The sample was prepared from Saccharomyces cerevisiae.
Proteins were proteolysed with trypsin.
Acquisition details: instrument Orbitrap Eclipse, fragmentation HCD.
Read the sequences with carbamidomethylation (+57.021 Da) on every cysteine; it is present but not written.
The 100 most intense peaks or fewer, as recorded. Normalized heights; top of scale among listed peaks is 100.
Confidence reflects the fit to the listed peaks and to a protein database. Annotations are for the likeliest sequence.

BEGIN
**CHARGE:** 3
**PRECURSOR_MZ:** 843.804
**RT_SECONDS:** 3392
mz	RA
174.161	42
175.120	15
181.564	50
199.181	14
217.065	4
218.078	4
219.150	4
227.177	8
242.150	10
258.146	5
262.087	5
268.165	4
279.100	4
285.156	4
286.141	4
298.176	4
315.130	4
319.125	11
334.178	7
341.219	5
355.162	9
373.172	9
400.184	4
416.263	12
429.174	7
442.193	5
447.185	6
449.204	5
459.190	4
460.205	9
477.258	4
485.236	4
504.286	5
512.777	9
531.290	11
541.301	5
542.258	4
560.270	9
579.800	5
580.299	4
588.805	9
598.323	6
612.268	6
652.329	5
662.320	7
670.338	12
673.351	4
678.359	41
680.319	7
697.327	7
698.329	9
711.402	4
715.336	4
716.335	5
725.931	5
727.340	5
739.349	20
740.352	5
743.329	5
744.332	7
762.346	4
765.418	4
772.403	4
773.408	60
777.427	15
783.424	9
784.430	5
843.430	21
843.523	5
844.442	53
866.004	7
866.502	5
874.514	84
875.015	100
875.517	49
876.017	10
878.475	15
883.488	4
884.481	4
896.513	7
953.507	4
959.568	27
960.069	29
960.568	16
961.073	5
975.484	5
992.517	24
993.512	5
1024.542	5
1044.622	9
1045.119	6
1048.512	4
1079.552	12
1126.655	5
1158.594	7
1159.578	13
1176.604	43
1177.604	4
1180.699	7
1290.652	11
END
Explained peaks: {"175.12": "y1 +R", "1180.70": "y10", "725.93": "y12++ +NR", "874.51": "y15++ +PTV", "959.57": "y16++ +K[Acetyl]", "1044.62": "y17++ +K[Acetyl]", "279.10": "b2 +YD", "612.27": "b4 +YK[Acetyl]", "1079.55": "b8", "866.00": "y15-NH3++", "866.50": "y15-NH3++ iso1", "875.02": "y15++ iso1", "875.52": "y15++ iso2", "876.02": "y15++ iso3", "960.07": "y16++ iso1", "960.57": "y16++ iso2", "961.07": "y16++ iso3", "1045.12": "y17++ iso1"}
Interpretation: YDYK[Acetyl]K[Acetyl]PTVNRPIIK[Acetyl]SPTLNR
Estimated confidence: 0.35
Not ruled out: none of these 0.65
Neutral mass: 2528.390 Da